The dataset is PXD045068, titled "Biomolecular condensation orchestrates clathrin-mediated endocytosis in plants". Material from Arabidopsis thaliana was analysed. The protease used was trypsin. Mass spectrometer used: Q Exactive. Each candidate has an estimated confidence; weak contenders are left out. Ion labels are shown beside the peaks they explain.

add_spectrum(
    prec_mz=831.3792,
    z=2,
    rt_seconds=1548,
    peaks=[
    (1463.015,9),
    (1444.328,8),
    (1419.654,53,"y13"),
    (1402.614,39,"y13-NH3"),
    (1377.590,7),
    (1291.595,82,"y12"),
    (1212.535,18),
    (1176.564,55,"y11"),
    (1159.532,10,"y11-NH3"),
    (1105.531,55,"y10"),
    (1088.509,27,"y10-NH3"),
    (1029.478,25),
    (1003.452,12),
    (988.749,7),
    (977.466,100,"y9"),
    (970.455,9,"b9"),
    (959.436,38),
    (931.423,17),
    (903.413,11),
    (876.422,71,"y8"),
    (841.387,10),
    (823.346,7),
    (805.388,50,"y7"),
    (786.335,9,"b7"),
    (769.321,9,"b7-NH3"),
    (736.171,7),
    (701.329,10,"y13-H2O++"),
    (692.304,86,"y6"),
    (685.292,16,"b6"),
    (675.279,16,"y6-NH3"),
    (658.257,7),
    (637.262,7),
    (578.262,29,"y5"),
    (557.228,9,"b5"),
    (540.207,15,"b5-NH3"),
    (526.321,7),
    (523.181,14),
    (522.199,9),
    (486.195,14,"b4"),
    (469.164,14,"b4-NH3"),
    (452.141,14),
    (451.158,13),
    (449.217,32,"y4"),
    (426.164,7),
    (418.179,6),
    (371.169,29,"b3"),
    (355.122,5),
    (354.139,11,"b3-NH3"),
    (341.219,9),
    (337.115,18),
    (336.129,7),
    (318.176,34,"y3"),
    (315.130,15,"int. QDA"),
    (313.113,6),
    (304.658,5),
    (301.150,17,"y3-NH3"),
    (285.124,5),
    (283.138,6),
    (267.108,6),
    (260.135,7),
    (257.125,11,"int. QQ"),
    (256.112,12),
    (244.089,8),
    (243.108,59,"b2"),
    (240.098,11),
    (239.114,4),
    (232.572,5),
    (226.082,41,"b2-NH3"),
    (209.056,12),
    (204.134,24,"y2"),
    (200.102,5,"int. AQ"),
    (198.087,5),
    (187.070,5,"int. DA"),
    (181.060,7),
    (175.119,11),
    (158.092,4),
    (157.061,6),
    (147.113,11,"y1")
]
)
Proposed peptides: {"NQQDAQTAINEMNGK": "99%"}
Modifications: none
Chemical formula: C65H108N22O27S
Calculated mass: 1660.7475 Da
Matched intensity: 72%
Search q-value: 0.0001